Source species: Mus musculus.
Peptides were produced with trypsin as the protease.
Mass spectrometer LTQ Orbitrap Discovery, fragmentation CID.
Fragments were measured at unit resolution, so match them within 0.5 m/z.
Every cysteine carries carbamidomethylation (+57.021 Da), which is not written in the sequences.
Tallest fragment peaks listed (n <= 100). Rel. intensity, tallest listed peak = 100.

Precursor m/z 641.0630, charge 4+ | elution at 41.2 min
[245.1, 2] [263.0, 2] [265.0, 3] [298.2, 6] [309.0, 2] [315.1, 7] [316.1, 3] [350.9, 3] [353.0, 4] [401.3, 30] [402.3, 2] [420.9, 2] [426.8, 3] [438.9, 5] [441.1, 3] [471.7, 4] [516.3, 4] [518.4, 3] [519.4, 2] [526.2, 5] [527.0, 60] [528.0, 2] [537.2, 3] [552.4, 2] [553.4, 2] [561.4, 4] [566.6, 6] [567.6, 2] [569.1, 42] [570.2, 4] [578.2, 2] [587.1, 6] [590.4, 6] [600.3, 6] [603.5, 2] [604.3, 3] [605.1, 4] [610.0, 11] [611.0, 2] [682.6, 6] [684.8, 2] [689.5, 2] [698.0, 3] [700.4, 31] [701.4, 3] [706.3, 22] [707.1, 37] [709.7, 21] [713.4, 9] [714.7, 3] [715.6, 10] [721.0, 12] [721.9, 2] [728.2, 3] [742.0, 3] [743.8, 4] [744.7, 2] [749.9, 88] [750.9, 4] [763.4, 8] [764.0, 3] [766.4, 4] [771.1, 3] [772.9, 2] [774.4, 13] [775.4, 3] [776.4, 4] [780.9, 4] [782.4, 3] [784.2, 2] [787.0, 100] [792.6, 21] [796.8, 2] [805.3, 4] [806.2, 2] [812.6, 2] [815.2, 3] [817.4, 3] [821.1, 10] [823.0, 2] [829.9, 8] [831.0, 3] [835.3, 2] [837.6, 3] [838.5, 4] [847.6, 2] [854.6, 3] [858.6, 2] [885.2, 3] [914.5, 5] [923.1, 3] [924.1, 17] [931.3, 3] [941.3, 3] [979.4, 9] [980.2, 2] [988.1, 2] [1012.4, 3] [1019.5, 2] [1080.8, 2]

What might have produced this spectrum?
WQMALYKDLPNRTEDPSDPER - 99%

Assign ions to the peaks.
749.9 (y19+++ or b12-H2O++), 707.1 (y12++), 700.4 (y6+), 401.3 (y3+), 706.3 (y18+++), 792.6 (y20+++), 821.1 (y14++), 516.3 (y4+), 701.4 (y6+ iso1), 402.3 (y3+ iso1)

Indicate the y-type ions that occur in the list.
y3, y4, y6, y12, y14, y18 and y20.

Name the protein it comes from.
Ryanodine receptor 2 (Ryr2, E9Q401), residues 3525 to 3545.

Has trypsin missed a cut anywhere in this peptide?
The chain stayed uncut after K7 and R12, which makes 2.